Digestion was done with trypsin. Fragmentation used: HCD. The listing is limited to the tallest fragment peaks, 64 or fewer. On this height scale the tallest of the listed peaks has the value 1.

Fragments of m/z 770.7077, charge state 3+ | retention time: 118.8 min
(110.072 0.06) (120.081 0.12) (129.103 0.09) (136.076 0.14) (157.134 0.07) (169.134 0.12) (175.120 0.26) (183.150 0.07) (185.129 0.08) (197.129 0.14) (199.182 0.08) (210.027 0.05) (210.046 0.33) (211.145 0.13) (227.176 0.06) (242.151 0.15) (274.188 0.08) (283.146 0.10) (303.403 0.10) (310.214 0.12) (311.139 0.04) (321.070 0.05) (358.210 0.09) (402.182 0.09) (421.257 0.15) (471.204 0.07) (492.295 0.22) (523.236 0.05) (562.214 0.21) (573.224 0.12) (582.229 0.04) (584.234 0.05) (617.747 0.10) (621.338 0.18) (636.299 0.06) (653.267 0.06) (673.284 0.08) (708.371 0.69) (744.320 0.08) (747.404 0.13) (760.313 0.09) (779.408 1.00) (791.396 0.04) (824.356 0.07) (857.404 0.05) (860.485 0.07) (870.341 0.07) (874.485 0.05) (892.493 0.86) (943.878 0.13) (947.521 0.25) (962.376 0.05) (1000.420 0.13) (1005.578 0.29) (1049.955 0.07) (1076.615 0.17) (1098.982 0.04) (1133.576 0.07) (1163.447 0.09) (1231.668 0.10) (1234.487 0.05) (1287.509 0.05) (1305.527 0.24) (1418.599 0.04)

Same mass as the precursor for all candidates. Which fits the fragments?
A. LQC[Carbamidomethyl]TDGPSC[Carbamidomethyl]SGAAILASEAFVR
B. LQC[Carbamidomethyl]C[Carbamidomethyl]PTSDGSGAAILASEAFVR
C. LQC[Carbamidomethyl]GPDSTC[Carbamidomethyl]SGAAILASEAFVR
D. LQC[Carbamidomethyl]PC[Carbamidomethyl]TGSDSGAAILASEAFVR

B = LQC[Carbamidomethyl]C[Carbamidomethyl]PTSDGSGAAILASEAFVR. Matched b and y fragment ions: 16 for A, 19 for B, 16 for C and 17 for D.

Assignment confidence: 99%
Peak labels:
mz,ion
175.120,y1 +R
274.188,y2 +V
421.257,y3 +F
492.295,y4 +A
621.338,y5 +E
708.371,y6 +S
779.408,y7 +A
892.493,y8 +L
1005.578,y9 +I
1076.615,y10 +A
242.151,b2 +LQ
402.182,b3 +C[Carbamidomethyl]
562.214,b4 +C[Carbamidomethyl]
760.313,b6 +PT
962.376,b8 +SD
1163.447,b11 +GSG
1234.487,b12 +A
1305.527,b13 +A
1418.599,b14 +I
874.485,y8-H2O
1287.509,b13-H2O
157.134,AI-CO internal
185.129,AI internal
199.182,IL-CO internal
227.176,IL internal
321.070,C[Carbamidomethyl]C[Carbamidomethyl] internal
120.081,immonium F
Further peaks fit a co-eluting peptide: YFGNISLGTDVSLR, charge 2, m/z 771.41; its peaks: b2 311.139, y7 747.404, y8 860.485, y9 947.521, y12 1231.668